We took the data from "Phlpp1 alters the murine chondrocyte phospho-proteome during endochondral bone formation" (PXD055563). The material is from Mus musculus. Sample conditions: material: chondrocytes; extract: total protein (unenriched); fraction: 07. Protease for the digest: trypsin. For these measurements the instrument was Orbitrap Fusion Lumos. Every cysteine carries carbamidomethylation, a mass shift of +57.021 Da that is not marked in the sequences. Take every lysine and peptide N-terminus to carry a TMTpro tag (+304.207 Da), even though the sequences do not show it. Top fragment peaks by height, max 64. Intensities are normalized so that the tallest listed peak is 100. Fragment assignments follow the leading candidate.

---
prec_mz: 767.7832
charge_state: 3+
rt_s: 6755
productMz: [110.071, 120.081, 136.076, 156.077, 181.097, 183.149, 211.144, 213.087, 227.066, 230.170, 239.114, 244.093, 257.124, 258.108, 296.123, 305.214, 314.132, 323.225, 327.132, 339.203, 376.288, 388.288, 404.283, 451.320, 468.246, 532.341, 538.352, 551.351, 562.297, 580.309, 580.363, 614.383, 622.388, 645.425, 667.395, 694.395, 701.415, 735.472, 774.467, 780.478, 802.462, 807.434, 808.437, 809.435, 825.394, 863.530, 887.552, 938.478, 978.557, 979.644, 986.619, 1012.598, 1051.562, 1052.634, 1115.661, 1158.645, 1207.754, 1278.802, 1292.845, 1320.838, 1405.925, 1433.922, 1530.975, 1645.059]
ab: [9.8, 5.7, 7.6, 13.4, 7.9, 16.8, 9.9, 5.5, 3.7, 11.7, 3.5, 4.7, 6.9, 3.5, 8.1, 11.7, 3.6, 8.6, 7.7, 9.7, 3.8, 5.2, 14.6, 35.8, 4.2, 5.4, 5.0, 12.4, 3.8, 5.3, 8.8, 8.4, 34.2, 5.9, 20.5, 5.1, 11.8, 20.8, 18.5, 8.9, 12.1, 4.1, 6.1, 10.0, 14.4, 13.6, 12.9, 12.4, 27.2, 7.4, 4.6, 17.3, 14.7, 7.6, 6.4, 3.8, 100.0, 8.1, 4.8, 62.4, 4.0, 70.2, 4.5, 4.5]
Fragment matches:
y1 451.32
y2 614.38
y3 701.42
y4 802.46
y6 1012.60
b1 404.28
b2 551.35
b3 622.39
b4 735.47
b5 863.53
b6 978.56
b8-H2O 1158.65
a1 376.29
internal DPT-H2O 296.12
internal DPT 314.13
immonium F 120.08
immonium Y 136.08
whole tag 305.21
Likeliest peptide: VFAIQDPTLPLTSYK
Estimated probability: 0.99
Modified residues: only the fixed ones
Calculated monoisotopic mass: 2300.3277 Da
Mass error: +0.0 ppm
Explained intensity: 30%
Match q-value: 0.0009
Species: Mus musculus
Order not fixed by the main ion series: P7-L9, P10-L11
Apparently also in the isolation window: KLELDILPLQEANAELSEK, 4+, precursor 767.20. Ions: y2 580.36, y3 667.40, y4 780.48, b3 979.64, b5 1207.75, b6 1320.84, b7 1433.92, b8 1530.98